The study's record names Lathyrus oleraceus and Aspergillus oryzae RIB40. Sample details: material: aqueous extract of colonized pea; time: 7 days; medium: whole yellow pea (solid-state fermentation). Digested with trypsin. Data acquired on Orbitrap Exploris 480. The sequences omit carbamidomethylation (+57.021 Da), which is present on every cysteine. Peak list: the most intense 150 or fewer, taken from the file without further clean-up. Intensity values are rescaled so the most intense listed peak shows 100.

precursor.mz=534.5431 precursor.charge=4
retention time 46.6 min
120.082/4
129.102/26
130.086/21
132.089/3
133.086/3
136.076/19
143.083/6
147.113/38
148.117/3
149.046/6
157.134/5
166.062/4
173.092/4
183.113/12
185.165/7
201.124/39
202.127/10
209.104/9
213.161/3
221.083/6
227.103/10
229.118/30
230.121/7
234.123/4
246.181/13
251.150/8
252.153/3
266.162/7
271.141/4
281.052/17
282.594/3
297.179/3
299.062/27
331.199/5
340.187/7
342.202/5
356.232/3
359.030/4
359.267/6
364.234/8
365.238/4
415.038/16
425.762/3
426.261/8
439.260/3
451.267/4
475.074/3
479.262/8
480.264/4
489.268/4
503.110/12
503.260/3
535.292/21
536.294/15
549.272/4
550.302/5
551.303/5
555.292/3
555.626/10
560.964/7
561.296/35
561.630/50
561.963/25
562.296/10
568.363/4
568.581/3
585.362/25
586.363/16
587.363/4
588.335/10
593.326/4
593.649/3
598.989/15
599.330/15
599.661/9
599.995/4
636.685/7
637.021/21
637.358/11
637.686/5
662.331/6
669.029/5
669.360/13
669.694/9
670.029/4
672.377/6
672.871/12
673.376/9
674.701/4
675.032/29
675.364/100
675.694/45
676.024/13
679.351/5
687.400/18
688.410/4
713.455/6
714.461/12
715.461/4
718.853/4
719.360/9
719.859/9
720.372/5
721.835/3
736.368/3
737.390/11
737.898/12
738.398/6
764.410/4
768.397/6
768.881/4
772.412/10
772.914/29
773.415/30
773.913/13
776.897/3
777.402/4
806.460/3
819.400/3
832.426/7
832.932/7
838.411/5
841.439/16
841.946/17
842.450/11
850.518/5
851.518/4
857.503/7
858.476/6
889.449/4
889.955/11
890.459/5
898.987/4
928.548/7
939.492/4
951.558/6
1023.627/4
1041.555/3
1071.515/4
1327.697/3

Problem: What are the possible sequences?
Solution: LDLLHAEGTYATHKPEIVK (99%)

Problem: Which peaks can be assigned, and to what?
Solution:
147.113: y1 +K
246.181: y2 +V
359.267: y3 +I
585.362: y5 +PE
713.455: y6 +K
850.518: y7 +H
425.762: y7^2
951.558: y8 +T
593.326: y10^2 +YA
672.377: y12^2 +GT
772.412: y14^2 +AE
560.964: y15^3 +H
674.701: y18^3 +DLL
229.118: b2 +LD
342.202: b3 +L
129.102: y1-18
130.086: y1-17
832.426: y15-17^2
201.124: a2
340.187: internal PEI
364.234: internal LLH
479.262: internal DLLH
136.076: imm(Y)
148.117: y1 iso1
202.127: a2 iso1
230.121: b2 iso1
365.238: internal LLH iso1
480.264: internal DLLH iso1
586.363: y5 iso1
587.363: y5 iso2
832.932: y15-17^2 iso1
851.518: y7 iso1

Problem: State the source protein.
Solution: Beta-cyclopiazonate dehydrogenase (cpaO, Q2UG11, Aspergillus oryzae), residues 375 to 393.

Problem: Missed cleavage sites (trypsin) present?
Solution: Missed cleavages: none.